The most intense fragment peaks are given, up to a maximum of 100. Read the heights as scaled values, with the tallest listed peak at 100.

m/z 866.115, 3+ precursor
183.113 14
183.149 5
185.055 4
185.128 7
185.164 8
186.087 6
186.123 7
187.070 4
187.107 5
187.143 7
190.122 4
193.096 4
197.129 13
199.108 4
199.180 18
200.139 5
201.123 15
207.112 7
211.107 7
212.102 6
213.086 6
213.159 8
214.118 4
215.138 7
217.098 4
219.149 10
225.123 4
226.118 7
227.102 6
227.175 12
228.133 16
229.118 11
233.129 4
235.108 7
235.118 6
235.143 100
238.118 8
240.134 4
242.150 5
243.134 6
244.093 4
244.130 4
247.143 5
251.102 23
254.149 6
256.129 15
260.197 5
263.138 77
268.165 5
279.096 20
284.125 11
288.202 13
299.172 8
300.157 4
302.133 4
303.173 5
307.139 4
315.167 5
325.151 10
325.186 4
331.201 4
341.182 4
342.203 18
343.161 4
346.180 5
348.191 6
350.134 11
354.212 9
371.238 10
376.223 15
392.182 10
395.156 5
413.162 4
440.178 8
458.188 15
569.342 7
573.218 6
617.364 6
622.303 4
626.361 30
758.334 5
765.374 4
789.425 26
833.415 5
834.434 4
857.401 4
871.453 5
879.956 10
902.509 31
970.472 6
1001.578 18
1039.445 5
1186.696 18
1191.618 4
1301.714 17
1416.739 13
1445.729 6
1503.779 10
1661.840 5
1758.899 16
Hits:
1. YVLLDYAPGTSNDK[+58.0055]VLYGPTPVR | 70%
Precursor neutral mass: 2595.323 Da
Ions assigned:
  185.16 VL-CO internal
  186.12 y3++
  197.13 PV internal
  199.11 PT internal
  199.18 LL-CO internal
  201.12 LD-CO internal
  207.11 YA-CO internal
  213.16 VL internal
  226.12 APG internal
  227.18 LL internal
  228.13 y4-NH3++
  229.12 LD internal
  235.11 YA internal
  235.14 a2
  238.12 PGT-H2O internal
  251.10 DY-CO internal
  256.13 PGT internal
  263.14 b2
  279.10 DY internal
  302.13 DK[+58.0055] internal
  342.20 LLD internal
  343.16 PGTS internal
  350.13 DYA internal
  354.21 y3-NH3
  371.24 y3
  376.22 b3
  392.18 LDY internal
  569.34 y5
  626.36 y6
  789.43 y7
  879.96 y16++
  902.51 y8
  1001.58 y9
  1416.74 y12
  1503.78 y13
  1661.84 y15
  1758.90 y16

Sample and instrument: Proteolytic enzyme: trypsin. Fragmentation method: HCD.